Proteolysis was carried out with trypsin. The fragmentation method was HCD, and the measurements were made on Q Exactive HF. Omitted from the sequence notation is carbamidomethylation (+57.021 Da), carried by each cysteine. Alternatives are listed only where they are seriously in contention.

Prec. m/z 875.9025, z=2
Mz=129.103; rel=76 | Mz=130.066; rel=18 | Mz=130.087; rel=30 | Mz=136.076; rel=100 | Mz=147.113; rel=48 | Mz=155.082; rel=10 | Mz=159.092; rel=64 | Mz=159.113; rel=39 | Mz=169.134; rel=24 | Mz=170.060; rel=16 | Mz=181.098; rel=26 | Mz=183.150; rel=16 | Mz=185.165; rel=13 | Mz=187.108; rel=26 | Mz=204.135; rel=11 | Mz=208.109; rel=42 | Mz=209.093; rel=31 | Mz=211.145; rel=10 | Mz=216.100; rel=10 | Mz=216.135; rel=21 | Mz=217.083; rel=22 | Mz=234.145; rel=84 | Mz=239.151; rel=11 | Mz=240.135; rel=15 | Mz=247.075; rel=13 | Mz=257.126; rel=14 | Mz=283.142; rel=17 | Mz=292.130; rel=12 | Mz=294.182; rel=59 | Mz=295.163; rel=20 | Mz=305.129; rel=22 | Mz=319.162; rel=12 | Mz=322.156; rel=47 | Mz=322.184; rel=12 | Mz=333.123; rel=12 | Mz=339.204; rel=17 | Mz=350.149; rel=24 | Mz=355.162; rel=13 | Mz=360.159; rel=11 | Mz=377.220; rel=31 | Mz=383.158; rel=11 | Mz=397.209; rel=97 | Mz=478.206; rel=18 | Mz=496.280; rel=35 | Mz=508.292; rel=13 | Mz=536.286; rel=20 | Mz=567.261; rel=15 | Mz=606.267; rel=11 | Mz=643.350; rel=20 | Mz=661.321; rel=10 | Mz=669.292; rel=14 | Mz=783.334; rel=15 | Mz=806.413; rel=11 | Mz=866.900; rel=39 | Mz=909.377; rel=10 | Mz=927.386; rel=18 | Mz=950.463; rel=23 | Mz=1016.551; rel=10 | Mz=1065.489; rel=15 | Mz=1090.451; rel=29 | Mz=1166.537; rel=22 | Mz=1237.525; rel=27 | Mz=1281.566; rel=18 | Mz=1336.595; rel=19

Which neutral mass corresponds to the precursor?
1749.790 Da, where the mass equals 2 times (m/z − 1.00728).

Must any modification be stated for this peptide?
No, none to report.

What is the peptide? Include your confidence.
QPIMDTDGSYFVYSK, 99%

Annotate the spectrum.
129.103,y1-H2O
130.087,y1-NH3
136.076,Imm-Y
147.113,y1
183.150,internal-PI-CO
208.109,b2-H2O
209.093,b2-NH3
211.145,internal-PI
216.135,y2-H2O
217.083,internal-DT
234.145,y2
247.075,internal-MD
339.204,b3
360.159,internal-IMD
397.209,y3
496.280,y4
567.261,b5-H2O
643.350,y5
669.292,b6-NH3
783.334,b7-H2O
806.413,y6
866.900,parent-H2O^2
927.386,b9-H2O
950.463,y8
1065.489,y9
1090.451,b10-H2O
1166.537,y10
1237.525,b11-H2O
1281.566,y11
1336.595,b12-H2O

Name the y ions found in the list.
y1, y2, y3, y4, y5, y6, y8, y9, y10 and y11.

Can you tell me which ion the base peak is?
The peak at m/z 136.076 is the ion Imm-Y, which here means the immonium ion of tyrosine.

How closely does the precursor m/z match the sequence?
Calculation gives m/z 875.9033, hence an error of -0.9 ppm.